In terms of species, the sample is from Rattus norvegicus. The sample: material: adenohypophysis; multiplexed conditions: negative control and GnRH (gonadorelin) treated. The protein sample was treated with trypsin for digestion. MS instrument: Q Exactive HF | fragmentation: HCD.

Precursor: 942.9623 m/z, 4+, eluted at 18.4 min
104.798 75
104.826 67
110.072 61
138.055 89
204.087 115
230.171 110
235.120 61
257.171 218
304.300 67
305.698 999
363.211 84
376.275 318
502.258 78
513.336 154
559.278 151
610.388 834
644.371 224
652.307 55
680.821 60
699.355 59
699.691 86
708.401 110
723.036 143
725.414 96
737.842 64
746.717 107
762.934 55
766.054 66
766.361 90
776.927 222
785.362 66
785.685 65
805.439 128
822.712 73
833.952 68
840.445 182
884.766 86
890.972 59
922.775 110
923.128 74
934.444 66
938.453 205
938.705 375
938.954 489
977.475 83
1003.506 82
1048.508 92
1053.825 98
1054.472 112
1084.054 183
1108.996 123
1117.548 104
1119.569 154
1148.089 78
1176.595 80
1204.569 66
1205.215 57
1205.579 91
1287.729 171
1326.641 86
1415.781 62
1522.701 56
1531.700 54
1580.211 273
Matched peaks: y(1) at 376.275, y(2) at 513.336, y(2)++ at 257.171, y(3) at 610.388, y(3)++ at 305.698, y(4) at 725.414, y(4)++ at 363.211, y(5) at 840.445, y(6) at 1003.506, y(6)++ at 502.258, y(7) at 1117.548, y(7)++ at 559.278, y(9)++ at 652.307, y(10)++ at 680.821, y(12)++ at 737.842, y(13) at 1531.700, y(13)++ at 766.361, y(24)++ at 1108.996, b(8) at 1287.729, b(8)++ at 644.371, b(9) at 1415.781, b(9)++ at 708.401, b(10)++ at 776.927, b(11)++ at 805.439, b(12)++ at 833.952, b(14)++ at 890.972, b(19)+++ at 699.355, b(20)++ at 1084.054, b(20)+++ at 723.036, b(21)++ at 1119.569, b(21)+++ at 746.717, b(22)++ at 1148.089, b(23)++ at 1176.595, b(27)++ at 1326.641, b(27)+++ at 884.766, b(28)+++ at 922.775, b(30)++ at 1522.701, b(31)++ at 1580.211, b(31)+++ at 1053.825, prec-H2O++++ at 938.453, prec-NH3++++ at 938.705, int. PH at 235.120, imm(H) at 110.072, intact tag at 230.171, b(19)+++ isotope at 699.691, prec-NH3++++ isotope at 938.954
Candidate peptides:
1) [TMT6plex]-LK[TMT6plex]TENAGDQHGGGGGGGSGAAGGGGGENYDDPHK[TMT6plex] (very strong)
Monoisotopic mass: 3767.8093 Da
Matched intensity: 85%
Bonds covered: 20 of 33
Precursor neutral mass: 3767.820 Da
Order taken from the database: L1-D8, G15-G19, G26-E27